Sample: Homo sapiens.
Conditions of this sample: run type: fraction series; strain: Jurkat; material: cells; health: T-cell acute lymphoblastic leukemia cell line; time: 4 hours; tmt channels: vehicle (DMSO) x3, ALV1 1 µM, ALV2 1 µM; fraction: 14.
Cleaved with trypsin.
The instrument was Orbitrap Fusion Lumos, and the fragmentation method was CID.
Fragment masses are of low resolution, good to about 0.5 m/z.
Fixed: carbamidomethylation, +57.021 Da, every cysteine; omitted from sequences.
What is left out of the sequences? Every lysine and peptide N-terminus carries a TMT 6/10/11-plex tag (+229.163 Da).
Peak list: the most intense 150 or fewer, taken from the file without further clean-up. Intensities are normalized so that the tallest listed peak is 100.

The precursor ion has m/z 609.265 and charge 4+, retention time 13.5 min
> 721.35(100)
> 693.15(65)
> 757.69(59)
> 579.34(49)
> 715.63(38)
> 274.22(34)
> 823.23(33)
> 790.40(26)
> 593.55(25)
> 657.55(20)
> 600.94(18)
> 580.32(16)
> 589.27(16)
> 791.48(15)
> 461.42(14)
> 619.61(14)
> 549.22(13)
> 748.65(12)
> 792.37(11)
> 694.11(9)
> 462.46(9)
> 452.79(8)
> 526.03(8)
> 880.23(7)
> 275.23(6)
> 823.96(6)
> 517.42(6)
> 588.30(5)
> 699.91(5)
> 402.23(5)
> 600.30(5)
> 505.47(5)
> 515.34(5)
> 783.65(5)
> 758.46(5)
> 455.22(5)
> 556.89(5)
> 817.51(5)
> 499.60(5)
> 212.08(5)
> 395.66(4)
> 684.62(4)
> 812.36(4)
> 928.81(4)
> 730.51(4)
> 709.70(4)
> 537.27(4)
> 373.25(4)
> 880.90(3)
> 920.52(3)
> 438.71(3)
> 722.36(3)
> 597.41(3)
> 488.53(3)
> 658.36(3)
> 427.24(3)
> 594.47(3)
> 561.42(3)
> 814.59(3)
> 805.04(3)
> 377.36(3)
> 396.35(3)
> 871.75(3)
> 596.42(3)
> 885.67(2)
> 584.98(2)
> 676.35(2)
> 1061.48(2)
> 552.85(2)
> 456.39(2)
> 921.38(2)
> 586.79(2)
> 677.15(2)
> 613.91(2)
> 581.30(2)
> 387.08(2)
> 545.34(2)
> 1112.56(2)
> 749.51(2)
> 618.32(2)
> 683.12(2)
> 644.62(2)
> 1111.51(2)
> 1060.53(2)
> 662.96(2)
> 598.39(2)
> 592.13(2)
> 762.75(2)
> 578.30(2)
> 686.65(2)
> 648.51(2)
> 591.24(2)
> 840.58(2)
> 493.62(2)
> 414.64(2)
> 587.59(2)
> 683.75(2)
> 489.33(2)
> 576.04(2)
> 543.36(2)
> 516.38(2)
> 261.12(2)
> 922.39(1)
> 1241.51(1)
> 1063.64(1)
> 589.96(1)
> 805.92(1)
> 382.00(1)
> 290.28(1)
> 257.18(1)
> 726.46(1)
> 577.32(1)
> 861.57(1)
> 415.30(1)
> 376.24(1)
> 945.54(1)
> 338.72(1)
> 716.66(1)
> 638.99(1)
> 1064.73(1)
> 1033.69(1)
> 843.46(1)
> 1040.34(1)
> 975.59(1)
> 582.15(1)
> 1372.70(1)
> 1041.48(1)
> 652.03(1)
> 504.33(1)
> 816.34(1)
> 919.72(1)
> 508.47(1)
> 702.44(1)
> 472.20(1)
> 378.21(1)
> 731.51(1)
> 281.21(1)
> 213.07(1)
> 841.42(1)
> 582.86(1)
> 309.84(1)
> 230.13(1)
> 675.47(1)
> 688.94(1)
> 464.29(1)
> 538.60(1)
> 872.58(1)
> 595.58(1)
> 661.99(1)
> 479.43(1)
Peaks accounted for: y2+ (274.22); y7+ (812.36); y9+ (1112.56); y9++ (556.89); y11++ (657.55); y12++ (693.15); y13++ (757.69); y14++ (823.23); y14+++ (549.22); y16+++ (619.61); b1+ (377.36); b3+ (579.34); b4+ (676.35); b5+ (790.40); b6++ (461.42); b11++ (730.51); b17+++ or b11-H2O++ (721.35); b3+ M+1 (580.32); b5+ M+1 (791.48)
Call: M[+15.9949]SDPNMEANSHYGHNDDVR
P(correct): 0.99
Close rivals: none in contention
Mods: oxidation on M1 | Chemical formula: C95[13C]4H149N30[15N]O37S2 | Observed mass: 2433.031 Da | Order not fixed by the main ion series: S2-D3, N9-S10, G13-D17, V18-R19